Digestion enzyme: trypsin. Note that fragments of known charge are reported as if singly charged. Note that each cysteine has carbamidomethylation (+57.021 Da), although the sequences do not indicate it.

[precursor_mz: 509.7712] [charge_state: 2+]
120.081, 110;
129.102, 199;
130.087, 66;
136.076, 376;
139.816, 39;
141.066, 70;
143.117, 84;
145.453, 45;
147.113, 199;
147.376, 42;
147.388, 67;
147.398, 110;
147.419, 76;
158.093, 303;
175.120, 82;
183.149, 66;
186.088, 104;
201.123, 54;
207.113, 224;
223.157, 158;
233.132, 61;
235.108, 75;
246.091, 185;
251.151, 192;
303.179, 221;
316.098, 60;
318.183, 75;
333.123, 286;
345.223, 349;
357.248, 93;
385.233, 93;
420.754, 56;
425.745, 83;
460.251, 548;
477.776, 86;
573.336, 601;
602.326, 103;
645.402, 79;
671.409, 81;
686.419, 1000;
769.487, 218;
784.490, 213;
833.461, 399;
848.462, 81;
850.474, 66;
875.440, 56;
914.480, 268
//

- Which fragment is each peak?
  175.120 is y1 +R; 345.223 is y3 +LG; 460.251 is y4 +D; 573.336 is y5 +I; 686.419 is y6 +L; 833.461 is y7 +M[Oxidation]; 186.088 is b2 +NA; 333.123 is b3 +M[Oxidation]; 316.098 is b3-NH3; 158.093 is a2

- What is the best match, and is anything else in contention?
  - NAM[Oxidation]LIDLGR, probability 0.99